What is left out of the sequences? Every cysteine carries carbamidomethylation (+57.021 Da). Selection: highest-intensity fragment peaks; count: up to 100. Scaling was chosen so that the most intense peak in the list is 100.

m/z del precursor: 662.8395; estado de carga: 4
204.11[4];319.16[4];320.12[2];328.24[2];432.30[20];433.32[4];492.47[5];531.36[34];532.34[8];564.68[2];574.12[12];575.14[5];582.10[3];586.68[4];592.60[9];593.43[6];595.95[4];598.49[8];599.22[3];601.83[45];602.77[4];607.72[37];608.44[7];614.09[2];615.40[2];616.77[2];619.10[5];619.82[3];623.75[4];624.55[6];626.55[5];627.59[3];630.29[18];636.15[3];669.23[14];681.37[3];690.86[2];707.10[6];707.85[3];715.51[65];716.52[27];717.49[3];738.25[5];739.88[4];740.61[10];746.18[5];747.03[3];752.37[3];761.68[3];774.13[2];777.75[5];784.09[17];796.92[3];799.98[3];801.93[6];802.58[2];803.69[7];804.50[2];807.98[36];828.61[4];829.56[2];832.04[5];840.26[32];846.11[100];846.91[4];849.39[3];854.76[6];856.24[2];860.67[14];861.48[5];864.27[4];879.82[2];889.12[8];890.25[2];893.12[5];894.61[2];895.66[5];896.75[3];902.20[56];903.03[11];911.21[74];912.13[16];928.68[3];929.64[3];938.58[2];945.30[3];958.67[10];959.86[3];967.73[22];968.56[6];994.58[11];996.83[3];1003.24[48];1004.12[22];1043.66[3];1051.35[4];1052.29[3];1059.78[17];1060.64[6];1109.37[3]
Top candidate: IN[Deamidated]ALNEHQLSTHDMNTLALVIDGK (uncertain); or INALN[Deamidated]EHQLSTHDMNTLALVIDGK (outside chance); or INALNEHQ[Deamidated]LSTHDMNTLALVIDGK (outside chance)
Protein: Phospholipid-transporting ATPase DRS2 (DRS2, P39524)
Species: Saccharomyces cerevisiae
Ion assignments, taking the likeliest candidate:
  204.11 y2
  319.16 y3
  432.30 y4
  531.36 y5
  715.51 y7
  828.61 y8
  929.64 y9
  1043.66 y10
  807.98 y15++
  784.09 y21+++
  846.11 y23+++
  860.67 b15++
  574.12 b15+++
  911.21 b16++
  607.72 b16+++
  967.73 b17++
  1003.24 b18++
  669.23 b18+++
  1059.78 b19++
  902.20 b16-H2O++
  958.67 b17-H2O++
  433.32 y4 13C
  532.34 y5 13C
  716.52 y7 13C
  829.56 y8 13C

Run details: The origin of the sample is Saccharomyces cerevisiae. The study examines which proteins bind the ISTTK motif in the N-terminal tail of the yeast flippase Drs2. GFP pull-downs after in vivo DSSO crosslinking compare the interactome of Drs2-GFP with that of the drs2-5A-GFP mutant (ISTTK replaced by AAAAA). Sample details: material: cells; treatment: DSSO crosslinking 2.5 mM; extract: GFP-Trap pull-down. enzyme=trypsin. Acquisition: CID on LTQ Orbitrap Velos. Fragment tolerance: 0.5 m/z.